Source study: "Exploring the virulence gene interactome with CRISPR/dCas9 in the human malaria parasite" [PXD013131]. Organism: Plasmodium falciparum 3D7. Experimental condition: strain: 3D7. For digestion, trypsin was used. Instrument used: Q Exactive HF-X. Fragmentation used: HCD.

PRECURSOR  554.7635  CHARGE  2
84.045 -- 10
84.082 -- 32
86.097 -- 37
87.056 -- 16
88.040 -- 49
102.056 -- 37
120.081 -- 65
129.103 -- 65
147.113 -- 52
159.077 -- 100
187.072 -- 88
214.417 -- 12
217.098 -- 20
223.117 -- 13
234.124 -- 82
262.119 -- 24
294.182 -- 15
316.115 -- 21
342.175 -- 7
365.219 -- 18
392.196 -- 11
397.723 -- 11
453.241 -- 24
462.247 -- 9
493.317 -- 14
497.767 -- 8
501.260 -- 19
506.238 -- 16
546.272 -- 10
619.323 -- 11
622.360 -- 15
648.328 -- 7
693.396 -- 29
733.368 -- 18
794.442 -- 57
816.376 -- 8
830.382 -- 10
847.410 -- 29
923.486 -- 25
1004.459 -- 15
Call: NFNNLNNMK (99%)
Modified residues: none | Molecular formula: C46H73N15O15S | Share of listed intensity explained: 43% | Source protein: Uncharacterized protein MAL13P1.336 (MAL13P1.336, Q8ID39) | Protein's organism: Plasmodium falciparum | Residues the ladder does not order: N1-F2, N7-M8
Ions assigned: {"K-NH3 immonium": 84.082, "L/I immonium": 86.097, "a1": 87.056, "F immonium": 120.081, "y1-H2O": 129.103, "y1": 147.113, "a2": 234.124, "b2": 262.119, "int NNL": 342.175, "y3": 392.196, "y4": 506.238, "y5": 619.323, "y6": 733.368, "y7-NH3": 830.382, "y7": 847.410}